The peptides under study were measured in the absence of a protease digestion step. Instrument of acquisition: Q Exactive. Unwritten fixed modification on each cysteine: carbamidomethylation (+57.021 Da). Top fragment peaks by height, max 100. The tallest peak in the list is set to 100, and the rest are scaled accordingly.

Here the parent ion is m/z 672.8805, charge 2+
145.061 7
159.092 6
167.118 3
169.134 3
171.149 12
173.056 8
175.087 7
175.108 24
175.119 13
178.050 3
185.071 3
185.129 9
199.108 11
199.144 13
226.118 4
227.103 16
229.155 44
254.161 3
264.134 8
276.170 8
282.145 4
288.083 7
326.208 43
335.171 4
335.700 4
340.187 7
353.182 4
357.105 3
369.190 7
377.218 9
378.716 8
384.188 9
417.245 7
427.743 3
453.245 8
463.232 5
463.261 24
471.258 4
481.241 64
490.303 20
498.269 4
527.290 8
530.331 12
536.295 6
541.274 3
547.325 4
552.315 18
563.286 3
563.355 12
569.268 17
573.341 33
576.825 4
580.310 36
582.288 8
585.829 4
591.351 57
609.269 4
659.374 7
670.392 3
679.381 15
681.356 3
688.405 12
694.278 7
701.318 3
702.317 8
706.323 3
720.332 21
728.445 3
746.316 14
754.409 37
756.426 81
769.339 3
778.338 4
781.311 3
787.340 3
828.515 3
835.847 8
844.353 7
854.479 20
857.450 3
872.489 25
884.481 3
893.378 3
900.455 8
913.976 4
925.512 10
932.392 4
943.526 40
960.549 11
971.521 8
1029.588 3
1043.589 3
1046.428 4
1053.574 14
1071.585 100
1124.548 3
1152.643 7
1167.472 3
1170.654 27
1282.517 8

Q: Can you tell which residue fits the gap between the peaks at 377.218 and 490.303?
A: The distance between the peaks is 113.085, which fits the residue mass of leucine or isoleucine (L/I), 113.084.

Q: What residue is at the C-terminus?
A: Glycine, i.e. G.

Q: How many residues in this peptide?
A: Its length is 13 residues.

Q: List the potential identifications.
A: KFTITPPSAQVVG
Est. probability: 99%
Could also be: nothing close

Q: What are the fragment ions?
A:
171.149 internal VV-CO
175.108 y(2)
199.108 internal TP
199.144 internal VV
264.134 internal PPS-H2O
276.170 b(2)
282.145 internal PPS
335.700 b(6)-H2O 2+
353.182 internal PPSA
377.218 b(3)
384.188 internal PSAQ
427.743 b(8)-H2O 2+
463.261 b(9)-H2O 2+
481.241 internal PPSAQ
490.303 b(4)
527.290 b(10)-H2O 2+
536.295 b(10) 2+
563.355 a(5)
573.341 b(5)-H2O
576.825 b(11)-H2O 2+
580.310 internal PPSAQV
585.829 b(11) 2+
591.351 b(5)
670.392 b(6)-H2O
688.405 b(6)
754.409 y(8)
854.479 b(8)-H2O
872.489 b(8)
925.512 b(9)-H2O
943.526 b(9)
1043.589 a(10)
1053.574 b(10)-H2O
1071.585 b(10)
1152.643 b(11)-H2O
1170.654 b(11)

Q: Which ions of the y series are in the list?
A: y2 and y8.

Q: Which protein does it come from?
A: F-actin-capping protein subunit alpha-1 (Capza1, P47753, Mus musculus), residues 178 to 190.

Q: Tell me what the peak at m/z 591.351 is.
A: The ion at m/z 591.351 is b(5), corresponding to the first 5 residues (KFTIT), charge 1+.

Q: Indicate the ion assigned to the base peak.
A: The identity of the m/z 1071.585 peak is b(10): the first 10 residues (KFTITPPSAQ), charge 1+.